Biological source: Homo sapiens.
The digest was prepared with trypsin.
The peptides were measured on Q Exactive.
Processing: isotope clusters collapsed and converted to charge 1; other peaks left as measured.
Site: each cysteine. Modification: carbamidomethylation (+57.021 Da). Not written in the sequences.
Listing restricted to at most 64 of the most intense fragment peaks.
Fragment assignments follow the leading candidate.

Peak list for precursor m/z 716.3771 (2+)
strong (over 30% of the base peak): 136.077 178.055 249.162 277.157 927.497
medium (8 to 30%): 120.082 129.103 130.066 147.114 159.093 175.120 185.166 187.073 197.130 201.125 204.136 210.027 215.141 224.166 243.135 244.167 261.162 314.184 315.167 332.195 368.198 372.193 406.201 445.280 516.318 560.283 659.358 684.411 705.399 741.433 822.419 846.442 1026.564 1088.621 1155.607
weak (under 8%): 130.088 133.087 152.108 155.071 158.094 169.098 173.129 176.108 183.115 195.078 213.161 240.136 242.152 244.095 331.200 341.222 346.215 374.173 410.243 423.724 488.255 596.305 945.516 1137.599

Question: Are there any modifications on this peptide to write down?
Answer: The answer is no.

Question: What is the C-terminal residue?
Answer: K, that is, lysine.

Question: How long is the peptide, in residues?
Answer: Peptide length = 14 residues.

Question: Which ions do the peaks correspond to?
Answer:
m/z 147.114: y1
m/z 204.136: y2
m/z 332.195: y3
m/z 445.280: y4
m/z 516.318: y5
m/z 684.411: y7
m/z 741.433: y8
m/z 927.497: y10
m/z 1026.564: y11
m/z 1155.607: y12
m/z 277.157: b2
m/z 406.201: b3
m/z 129.103: y1-H2O
m/z 130.088: y1-NH3
m/z 314.184: y3-H2O
m/z 315.167: y3-NH3
m/z 1137.599: y12-H2O
m/z 249.162: a2
m/z 169.098: PA internal
m/z 187.073: GE internal
m/z 215.141: IE-CO internal
m/z 240.136: PAA internal
m/z 242.152: LQ internal
m/z 243.135: IE internal
m/z 244.095: GEG internal
m/z 136.077: imm Y

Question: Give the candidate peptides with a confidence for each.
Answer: {"YIEVGEGPAALQGK": "99%"}

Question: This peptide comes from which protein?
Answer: Rho GTPase-activating protein 32 (ARHGAP32, A7KAX9), residues 621 to 634.

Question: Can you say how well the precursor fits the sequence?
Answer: A theoretical m/z of 716.3775 puts the error at -0.6 ppm.

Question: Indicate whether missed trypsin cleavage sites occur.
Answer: None present.